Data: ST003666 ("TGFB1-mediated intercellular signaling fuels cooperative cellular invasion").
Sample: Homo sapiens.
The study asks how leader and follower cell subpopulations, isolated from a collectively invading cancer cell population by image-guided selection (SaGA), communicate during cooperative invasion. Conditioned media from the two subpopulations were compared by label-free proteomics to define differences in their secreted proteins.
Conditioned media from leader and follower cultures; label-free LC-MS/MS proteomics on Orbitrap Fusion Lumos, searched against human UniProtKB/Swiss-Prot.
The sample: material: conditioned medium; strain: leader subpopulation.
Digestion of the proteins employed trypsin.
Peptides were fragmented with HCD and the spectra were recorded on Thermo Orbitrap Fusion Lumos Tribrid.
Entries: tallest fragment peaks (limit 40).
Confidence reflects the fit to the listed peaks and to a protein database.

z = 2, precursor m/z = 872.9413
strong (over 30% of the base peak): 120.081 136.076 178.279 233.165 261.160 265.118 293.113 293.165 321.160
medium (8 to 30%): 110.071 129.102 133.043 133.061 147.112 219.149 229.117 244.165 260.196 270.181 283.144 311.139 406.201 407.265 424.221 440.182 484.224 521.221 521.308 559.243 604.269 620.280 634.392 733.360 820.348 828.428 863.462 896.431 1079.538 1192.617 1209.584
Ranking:
- LFYELSENDLNFIK (confidence 99%)
Modifications: none; Elemental formula: C82H121N17O25; Error: -2.2 ppm; Explained intensity: 64%; Bond coverage: 10 of 13; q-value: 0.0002; Species: Homo sapiens; Measured neutral mass: 1743.868 Da
Identified fragments:
136.076  Y immonium
120.081  F immonium
233.165  a2
261.160  b2
265.118  int(YE-CO)
293.113  int(YE)
1079.538  y9
521.308  y4
283.144  int(FY-CO)
634.392  y5
311.139  int(FY)
1192.617  y10
147.112  y1
863.462  y7
407.265  y3
260.196  y2
440.182  int(FYE)
229.117  int(DL)
424.221  b3
129.102  y1-H2O